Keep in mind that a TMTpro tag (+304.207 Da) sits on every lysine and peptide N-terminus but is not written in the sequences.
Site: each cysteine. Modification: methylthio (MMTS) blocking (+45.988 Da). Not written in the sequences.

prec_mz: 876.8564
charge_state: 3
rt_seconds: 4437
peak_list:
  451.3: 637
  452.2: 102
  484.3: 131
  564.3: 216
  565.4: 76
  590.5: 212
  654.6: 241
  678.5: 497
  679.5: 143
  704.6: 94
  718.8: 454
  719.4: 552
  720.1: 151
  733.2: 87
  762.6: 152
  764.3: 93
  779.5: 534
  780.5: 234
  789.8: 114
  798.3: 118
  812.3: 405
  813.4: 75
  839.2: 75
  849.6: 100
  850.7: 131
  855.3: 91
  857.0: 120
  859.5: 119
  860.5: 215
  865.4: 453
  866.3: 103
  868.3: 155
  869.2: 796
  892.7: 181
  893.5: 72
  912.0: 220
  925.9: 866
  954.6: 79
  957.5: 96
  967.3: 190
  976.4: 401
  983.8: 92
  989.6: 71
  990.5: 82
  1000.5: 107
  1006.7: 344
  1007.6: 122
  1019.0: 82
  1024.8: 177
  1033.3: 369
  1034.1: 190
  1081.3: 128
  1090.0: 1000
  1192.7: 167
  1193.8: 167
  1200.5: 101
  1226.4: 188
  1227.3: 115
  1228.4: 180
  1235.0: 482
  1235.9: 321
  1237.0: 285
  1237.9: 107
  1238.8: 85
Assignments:
- y_1 +K, 451.3
- y_2 +I, 564.3
- y_3 +N, 678.5
- y_4 +T, 779.5
- y_5 +L, 892.7
- y_6 +N, 1006.7
- y_7 +W, 1192.7
- b_3^2 +TKE, 484.3
- b_5^2 +VI, 590.5
- b_6^2 +Q, 654.6
- b_7^2 +E, 719.4
- b_8^2 +W, 812.3
- b_9^2 +N, 869.2
- b_10^2 +L, 925.9
- b_11^2 +T, 976.4
- b_12^2 +N, 1033.3
- b_13^2 +I, 1090.0
- y_6-NH3, 989.6
- y_1 13C, 452.2
- y_2 13C, 565.4
- y_3 13C, 679.5
- y_4 13C, 780.5
- y_5 13C, 893.5
- y_6 13C, 1007.6
Match: TKEVIQEWNLTNIK
Estimated confidence: near certain
Modifications: only the fixed ones | Chemical formula: C101[13C]21H201N23[15N]6O33 | Calculated monoisotopic mass: 2627.5468 Da | Mass error: +0.2 ppm | Share of listed intensity explained: 57% | Source protein: Talin-1 (TLN1, Q9Y490) | Protein positions: 344-357 | Organism: Homo sapiens | Measured neutral mass: 2627.547 Da

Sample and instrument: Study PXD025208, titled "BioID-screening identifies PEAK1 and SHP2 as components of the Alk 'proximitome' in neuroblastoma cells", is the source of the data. This sample is of Homo sapiens origin. The sample: strain: neuroblastoma cell line expressing inducible ALK-BirA*; material: cells; extract: streptavidin pull-down of biotinylated proteins. Digestion of the proteins employed trypsin. Acquisition: CID on Orbitrap Fusion Lumos. Fragment m/z values are accurate only to about 0.5.